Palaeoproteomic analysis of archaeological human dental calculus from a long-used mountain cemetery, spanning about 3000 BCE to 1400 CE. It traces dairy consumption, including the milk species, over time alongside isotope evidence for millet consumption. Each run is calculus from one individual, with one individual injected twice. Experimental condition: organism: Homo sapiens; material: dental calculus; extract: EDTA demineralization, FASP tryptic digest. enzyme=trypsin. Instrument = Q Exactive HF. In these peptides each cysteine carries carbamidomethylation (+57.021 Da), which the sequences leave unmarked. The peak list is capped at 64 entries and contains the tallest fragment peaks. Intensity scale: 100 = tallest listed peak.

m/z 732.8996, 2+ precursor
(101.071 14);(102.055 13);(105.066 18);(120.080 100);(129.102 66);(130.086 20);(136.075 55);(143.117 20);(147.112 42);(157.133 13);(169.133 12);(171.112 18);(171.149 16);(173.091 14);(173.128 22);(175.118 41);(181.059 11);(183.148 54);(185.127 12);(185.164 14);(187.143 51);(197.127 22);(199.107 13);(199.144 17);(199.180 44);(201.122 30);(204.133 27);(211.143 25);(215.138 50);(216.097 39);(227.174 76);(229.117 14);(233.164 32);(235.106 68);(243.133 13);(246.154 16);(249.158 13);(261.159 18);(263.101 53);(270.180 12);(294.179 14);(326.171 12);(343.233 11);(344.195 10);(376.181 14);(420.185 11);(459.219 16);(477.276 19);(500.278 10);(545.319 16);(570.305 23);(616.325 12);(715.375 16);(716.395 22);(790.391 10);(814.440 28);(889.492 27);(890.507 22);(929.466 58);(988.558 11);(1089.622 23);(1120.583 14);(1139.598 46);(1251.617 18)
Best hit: DFITVTDKDLLGK (99%)
Modifications: none
Formula: C66H109N15O22
Theoretical neutral mass: 1463.7872 Da
Share of listed intensity explained: 28%
What each peak is: 147.112 -> y1; 204.133 -> y2; 545.319 -> y5; 889.492 -> y8; 988.558 -> y9; 263.101 -> b2; 376.181 -> b3; 129.102 -> y1-H2O; 130.086 -> y1-NH3; 459.219 -> b4-H2O; 235.106 -> a2; 120.080 -> F immonium